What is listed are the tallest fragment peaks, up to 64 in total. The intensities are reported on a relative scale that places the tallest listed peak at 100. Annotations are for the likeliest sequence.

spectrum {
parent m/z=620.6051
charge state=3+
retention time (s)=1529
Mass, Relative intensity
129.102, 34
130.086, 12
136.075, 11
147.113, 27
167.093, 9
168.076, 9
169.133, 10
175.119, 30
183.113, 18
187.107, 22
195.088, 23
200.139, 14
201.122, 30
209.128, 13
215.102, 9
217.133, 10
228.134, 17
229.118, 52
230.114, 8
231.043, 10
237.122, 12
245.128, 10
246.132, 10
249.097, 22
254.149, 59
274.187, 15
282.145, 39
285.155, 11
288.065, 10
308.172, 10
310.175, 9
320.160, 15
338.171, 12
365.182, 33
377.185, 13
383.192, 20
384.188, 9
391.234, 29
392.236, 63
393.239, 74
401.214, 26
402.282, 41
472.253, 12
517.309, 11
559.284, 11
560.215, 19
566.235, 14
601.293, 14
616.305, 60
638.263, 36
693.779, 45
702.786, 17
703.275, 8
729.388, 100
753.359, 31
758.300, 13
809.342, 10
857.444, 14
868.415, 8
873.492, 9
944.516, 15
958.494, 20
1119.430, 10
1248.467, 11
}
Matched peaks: y1 (175.119), a2 (201.122), b2 (229.118), int VQG (285.155), b3-H2O (310.175), y7++ (377.185), y3-NH3 (384.188), y3 (401.214), y4 (472.253), y5 (559.284), y6 (616.305), y11-H2O++ (693.779), y11++ (702.786), y7 (753.359), y12-NH3++ (758.300), y9 (1248.467)
Sequence: IDVQGVSC[Glutathione]HGSAPER
Posterior probability: 0.90
Calculated mass: 1858.7938 Da
Mass error: -0.2 ppm
Share of listed intensity explained: 27%
Bond coverage: 9 of 14
Neutral mass: 1858.793 Da
Residues whose order the peaks leave open: I1-D2, V3-Q4, G5-V6, S7-C8, P13-E14

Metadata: The sample is from Escherichia coli. The sample was digested using trypsin. For these measurements the instrument was Q Exactive and fragmentation was done by HCD.